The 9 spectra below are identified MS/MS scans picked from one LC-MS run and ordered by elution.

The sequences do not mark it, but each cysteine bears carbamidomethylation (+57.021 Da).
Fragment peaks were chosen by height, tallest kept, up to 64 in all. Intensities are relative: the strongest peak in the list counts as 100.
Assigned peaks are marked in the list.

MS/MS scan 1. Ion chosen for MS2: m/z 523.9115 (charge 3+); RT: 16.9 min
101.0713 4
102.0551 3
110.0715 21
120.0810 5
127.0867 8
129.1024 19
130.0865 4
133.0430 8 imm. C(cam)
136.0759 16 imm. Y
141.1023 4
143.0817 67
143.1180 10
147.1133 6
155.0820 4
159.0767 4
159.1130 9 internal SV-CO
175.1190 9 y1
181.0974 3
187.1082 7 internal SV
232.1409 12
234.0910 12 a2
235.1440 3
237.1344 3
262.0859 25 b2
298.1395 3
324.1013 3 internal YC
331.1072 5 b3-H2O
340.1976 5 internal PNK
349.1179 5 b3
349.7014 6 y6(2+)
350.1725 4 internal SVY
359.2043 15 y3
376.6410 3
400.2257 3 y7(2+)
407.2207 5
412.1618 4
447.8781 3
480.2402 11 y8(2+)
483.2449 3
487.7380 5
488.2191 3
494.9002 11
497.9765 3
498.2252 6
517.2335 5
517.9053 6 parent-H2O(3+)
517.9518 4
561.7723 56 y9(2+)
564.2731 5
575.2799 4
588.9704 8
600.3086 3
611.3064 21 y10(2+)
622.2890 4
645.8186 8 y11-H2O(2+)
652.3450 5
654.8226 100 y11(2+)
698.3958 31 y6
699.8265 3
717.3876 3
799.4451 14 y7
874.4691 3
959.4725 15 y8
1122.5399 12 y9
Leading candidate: [+43.0058]-SMSVYCTPNKPSR, firm, 99%
Error: +3.3 ppm
Bond coverage: 8 of 12
Protein: Sarcoplasmic/endoplasmic reticulum calcium ATPase 2 (ATP2A2, P16615)
Protein positions: 493-505
Neutral mass: 1568.713 Da
Order taken from the database: S1-M2, P8-K10, P11-S12

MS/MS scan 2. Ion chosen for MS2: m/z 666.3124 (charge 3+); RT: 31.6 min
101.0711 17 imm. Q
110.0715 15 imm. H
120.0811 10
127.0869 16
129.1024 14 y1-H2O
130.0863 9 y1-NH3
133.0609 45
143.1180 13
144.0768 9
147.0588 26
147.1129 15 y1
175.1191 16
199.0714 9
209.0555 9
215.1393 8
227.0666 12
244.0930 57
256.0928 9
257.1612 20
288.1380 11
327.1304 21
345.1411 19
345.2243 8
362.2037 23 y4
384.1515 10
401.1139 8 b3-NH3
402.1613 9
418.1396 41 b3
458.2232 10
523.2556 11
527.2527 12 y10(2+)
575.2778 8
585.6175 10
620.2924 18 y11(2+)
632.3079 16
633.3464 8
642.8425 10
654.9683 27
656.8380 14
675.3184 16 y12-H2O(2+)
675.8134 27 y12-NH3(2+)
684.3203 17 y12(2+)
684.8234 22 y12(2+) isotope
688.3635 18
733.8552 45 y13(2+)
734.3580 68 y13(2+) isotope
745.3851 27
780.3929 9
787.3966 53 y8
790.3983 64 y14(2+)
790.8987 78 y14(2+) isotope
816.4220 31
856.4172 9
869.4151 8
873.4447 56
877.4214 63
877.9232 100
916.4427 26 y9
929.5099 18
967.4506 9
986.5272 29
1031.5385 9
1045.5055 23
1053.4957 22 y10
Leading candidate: [+43.0058]-DQMLVQWHEPVNDGGTK, firm, 99%
Error: +2.2 ppm
Bond coverage: 9 of 16
Protein: Titin (TTN, Q8WZ42)
Protein positions: 25446-25462
Neutral mass: 1995.915 Da
Order taken from the database: D1-M3, P10-D13, G14-T16

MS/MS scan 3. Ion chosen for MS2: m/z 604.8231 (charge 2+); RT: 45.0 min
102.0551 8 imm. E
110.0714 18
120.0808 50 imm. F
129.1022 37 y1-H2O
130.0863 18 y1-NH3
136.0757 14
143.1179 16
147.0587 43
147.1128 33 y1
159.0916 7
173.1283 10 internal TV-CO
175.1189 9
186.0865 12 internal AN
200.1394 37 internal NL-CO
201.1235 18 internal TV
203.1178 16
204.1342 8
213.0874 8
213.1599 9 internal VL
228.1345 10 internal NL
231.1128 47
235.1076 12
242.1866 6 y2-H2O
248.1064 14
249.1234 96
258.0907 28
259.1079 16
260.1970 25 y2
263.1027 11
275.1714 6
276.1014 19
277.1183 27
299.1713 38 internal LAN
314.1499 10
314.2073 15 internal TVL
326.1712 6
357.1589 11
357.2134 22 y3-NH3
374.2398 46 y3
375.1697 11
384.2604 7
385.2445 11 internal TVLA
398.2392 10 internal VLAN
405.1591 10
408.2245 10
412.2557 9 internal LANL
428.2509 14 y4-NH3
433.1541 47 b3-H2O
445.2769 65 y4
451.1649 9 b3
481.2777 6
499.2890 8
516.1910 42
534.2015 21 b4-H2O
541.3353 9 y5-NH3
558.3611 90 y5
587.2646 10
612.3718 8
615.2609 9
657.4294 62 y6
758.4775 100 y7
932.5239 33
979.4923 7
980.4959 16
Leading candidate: [+43.0058]-EFMTVLANLK, firm, 99%
Error: +3.8 ppm
Bond coverage: 7 of 9
Protein: Laminin subunit alpha-2 (LAMA2, P24043)
Protein positions: 673-682
Neutral mass: 1207.632 Da
Order taken from the database: E1-M3

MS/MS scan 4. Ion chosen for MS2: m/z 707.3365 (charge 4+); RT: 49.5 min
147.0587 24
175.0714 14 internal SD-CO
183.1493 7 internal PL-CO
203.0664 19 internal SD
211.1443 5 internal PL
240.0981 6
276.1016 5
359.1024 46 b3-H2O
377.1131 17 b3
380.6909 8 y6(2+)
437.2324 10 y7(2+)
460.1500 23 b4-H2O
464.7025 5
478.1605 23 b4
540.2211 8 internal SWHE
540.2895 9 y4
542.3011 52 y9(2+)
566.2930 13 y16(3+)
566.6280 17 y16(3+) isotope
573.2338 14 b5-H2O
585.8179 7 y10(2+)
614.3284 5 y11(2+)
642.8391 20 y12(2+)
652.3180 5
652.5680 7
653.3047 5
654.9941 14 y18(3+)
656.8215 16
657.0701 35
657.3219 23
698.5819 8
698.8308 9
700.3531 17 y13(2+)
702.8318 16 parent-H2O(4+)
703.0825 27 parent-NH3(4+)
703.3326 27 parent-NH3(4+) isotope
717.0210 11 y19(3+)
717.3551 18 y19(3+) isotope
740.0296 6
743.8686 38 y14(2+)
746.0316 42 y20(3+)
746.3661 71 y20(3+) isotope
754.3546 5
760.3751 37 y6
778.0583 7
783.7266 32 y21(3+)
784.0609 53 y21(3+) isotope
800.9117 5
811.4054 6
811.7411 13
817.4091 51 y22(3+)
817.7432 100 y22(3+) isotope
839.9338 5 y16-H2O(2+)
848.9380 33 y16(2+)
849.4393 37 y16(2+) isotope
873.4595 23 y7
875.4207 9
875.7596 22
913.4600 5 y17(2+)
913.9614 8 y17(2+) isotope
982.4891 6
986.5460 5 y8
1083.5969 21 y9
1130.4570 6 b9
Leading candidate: [+43.0058]-DSMTISWHEPLSDGGSPILGYHVER, firm, 99%
Error: +3.2 ppm
Bond coverage: 17 of 24
Protein: Titin (TTN, Q8WZ42)
Protein positions: 22200-22224
Neutral mass: 2825.317 Da
Order taken from the database: D1-M3, P10-L11, G20-Y21, H22-R25

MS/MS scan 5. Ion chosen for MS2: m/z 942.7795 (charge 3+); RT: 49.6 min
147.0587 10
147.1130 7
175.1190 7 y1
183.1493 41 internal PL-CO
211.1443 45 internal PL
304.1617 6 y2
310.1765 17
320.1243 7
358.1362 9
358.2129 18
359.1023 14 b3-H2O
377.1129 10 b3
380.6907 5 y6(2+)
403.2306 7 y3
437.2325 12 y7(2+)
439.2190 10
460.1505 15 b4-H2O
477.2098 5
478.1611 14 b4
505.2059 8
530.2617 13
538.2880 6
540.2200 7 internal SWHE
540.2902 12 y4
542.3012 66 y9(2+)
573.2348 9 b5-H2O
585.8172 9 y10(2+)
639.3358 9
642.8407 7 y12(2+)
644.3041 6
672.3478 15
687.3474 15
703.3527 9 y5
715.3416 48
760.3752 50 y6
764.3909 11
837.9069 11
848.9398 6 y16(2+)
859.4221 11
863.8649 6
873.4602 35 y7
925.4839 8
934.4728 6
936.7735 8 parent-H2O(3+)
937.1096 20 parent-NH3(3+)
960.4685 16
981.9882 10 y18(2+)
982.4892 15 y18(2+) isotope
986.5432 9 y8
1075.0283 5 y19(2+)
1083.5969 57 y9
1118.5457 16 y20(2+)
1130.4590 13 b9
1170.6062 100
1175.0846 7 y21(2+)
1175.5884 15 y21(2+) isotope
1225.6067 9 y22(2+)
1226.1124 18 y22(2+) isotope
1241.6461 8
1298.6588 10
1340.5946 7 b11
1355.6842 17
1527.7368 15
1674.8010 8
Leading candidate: [+43.0058]-DSMTISWHEPLSDGGSPILGYHVER, firm, 99%
Error: +3.1 ppm
Bond coverage: 18 of 24
Protein: Titin (TTN, Q8WZ42)
Protein positions: 22200-22224
Neutral mass: 2825.317 Da
Order taken from the database: D1-M3, H8-E9, P10-L11, S12-D13

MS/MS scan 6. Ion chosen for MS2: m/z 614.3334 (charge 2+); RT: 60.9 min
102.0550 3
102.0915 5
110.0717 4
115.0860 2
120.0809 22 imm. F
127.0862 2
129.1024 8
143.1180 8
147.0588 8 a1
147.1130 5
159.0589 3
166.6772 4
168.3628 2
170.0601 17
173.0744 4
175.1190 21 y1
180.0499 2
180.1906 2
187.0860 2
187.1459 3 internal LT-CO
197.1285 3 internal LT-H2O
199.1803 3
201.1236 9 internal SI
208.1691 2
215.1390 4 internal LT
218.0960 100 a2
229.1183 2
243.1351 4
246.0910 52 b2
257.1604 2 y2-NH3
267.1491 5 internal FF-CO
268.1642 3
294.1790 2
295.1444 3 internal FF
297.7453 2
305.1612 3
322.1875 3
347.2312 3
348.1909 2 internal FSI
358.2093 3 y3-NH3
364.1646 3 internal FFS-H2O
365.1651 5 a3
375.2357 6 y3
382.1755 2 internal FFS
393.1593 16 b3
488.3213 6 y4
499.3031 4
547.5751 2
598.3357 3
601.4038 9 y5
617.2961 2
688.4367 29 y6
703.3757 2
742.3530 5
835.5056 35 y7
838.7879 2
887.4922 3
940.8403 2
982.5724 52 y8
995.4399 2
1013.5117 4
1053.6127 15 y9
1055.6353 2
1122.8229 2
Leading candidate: [+43.0058]-MAFFSILTVR, firm, 99%
Error: +3.3 ppm
Bond coverage: 8 of 9
Protein: Ryanodine receptor 2 (RYR2, Q92736)
Protein positions: 4233-4242
Neutral mass: 1226.652 Da
Order taken from the database: T8-V9

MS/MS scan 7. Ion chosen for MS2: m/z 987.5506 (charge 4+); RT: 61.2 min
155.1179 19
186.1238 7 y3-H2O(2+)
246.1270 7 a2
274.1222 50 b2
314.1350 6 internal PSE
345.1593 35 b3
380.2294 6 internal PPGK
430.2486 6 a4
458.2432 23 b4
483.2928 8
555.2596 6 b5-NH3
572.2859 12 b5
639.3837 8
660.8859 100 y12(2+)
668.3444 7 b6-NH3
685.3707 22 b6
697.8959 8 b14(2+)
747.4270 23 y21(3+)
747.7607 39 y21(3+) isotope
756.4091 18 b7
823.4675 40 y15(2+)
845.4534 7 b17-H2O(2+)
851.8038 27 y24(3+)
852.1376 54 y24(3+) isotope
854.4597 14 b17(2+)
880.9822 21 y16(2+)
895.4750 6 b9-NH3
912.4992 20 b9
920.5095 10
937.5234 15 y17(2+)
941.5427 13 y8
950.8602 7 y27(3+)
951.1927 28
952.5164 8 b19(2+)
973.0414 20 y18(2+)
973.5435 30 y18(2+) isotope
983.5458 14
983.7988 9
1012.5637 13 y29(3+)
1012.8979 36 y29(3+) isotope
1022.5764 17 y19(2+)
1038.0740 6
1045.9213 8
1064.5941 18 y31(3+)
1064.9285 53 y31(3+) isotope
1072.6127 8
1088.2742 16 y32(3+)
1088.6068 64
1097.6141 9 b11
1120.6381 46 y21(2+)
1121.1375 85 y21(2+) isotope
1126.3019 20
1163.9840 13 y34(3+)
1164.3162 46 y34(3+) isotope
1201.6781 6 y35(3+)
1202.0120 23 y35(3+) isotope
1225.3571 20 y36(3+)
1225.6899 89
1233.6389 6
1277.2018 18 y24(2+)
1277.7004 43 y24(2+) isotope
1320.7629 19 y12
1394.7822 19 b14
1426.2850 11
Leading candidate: [+43.0058]-VMAINLAGVGKPSLPSEPVVALDPIDPPGKPEVINITR, good, 90%
Error: +3.3 ppm
Bond coverage: 17 of 37
Protein: Titin (TTN, Q8WZ42)
Protein positions: 21177-21214
Neutral mass: 3946.173 Da
Order taken from the database: V1-M2, G8-V9, G10-K11, P12-L14, P15-E17, P18-V19, P24-D26, P27-K30, P31-R38

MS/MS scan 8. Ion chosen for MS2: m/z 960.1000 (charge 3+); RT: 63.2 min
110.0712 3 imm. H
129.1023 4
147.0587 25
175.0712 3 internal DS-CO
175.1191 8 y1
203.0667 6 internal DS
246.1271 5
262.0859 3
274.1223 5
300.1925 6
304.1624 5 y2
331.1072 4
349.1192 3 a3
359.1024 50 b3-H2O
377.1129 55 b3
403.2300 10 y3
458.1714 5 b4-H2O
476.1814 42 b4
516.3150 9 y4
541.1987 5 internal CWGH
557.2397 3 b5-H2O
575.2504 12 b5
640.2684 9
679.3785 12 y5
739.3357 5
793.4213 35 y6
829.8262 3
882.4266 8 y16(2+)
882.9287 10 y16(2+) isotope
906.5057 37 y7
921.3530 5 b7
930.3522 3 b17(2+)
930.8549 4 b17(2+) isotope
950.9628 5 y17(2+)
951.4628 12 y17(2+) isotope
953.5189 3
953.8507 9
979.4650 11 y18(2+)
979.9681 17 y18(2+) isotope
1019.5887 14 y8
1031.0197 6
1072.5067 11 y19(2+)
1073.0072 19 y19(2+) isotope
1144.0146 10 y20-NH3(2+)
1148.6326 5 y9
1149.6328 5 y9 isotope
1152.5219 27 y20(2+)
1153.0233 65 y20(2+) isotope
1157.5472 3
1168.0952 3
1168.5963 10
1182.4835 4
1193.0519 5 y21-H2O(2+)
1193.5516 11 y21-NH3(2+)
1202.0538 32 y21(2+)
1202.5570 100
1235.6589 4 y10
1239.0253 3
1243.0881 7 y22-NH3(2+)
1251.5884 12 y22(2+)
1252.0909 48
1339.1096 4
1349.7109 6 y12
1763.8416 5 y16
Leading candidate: [+43.0058]-DSMVVCWGHPDSDGGSEIINYIVER, firm, 99%
Error: +2.9 ppm
Bond coverage: 18 of 24
Protein: Titin (TTN, Q8WZ42)
Protein positions: 22596-22620
Neutral mass: 2877.278 Da
Order taken from the database: D1-M3, P10-D13

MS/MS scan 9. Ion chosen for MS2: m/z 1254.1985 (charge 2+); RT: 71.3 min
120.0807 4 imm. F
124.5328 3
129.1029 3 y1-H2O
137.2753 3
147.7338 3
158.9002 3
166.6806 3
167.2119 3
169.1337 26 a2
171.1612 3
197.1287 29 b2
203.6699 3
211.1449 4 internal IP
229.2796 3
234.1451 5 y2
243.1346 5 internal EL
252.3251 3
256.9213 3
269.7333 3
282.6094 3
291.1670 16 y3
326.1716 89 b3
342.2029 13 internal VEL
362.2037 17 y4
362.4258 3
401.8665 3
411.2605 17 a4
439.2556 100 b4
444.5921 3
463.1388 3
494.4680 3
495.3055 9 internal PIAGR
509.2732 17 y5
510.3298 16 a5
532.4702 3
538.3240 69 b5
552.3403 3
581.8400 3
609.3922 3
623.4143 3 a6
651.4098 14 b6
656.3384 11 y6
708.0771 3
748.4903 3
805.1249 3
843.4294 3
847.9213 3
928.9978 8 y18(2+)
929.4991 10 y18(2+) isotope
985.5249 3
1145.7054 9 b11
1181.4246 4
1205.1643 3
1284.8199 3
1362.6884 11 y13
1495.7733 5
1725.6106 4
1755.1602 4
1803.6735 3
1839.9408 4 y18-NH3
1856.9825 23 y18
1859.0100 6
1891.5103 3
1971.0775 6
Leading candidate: PVELVIPIAGRPPPAASWFFAGSK, good, 90%
Error: +3.5 ppm
Bond coverage: 11 of 23
Protein: Titin (TTN, Q8WZ42)
Protein positions: 30682-30705
Neutral mass: 2506.382 Da
Order taken from the database: P1-V2, P7-R11, P12-W18, S23-K24

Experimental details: Derived from Homo sapiens. Experimental condition: clinical group: histologically normal; time: adult; material: heart; extract: SDS-PAGE gel protein fractionation; method: gel fractionation, LTQ Orbitrap Velos; fraction: 01. Digested with trypsin. Note that fragmentation was by HCD.